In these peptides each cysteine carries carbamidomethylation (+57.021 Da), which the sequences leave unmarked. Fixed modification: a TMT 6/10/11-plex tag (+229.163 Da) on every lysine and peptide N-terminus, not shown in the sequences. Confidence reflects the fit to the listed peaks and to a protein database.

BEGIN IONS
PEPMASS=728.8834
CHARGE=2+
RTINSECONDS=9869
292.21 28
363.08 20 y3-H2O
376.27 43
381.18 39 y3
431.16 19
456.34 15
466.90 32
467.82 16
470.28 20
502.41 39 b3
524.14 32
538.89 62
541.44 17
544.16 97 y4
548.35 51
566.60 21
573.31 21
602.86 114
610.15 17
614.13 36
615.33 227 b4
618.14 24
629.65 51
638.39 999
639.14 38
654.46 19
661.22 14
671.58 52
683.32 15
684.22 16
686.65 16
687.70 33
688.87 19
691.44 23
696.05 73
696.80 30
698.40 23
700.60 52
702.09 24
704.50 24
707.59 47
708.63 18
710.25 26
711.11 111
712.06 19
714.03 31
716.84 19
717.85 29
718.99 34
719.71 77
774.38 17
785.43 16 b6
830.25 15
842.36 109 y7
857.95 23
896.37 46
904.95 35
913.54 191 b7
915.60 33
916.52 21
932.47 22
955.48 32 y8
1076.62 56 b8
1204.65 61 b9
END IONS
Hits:
1. SNAILGQYQAY, 0.99
Molecular formula: C63[13C]4H102N15[15N]O20
Organism: Rattus norvegicus
Precursor neutral mass: 1455.752 Da

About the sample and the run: Sample organism: Rattus norvegicus. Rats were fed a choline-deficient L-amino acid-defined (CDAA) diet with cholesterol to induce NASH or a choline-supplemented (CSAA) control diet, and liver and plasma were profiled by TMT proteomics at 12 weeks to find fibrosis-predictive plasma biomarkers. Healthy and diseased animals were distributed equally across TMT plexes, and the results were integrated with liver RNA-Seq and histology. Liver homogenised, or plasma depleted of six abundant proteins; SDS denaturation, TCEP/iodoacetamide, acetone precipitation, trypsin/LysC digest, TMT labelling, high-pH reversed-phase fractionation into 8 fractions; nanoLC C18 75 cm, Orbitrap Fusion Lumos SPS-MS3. The protein sample was treated with trypsin for digestion. Which instrument and fragmentation? Orbitrap Fusion Lumos and CID. Fragment m/z values are accurate only to about 0.5.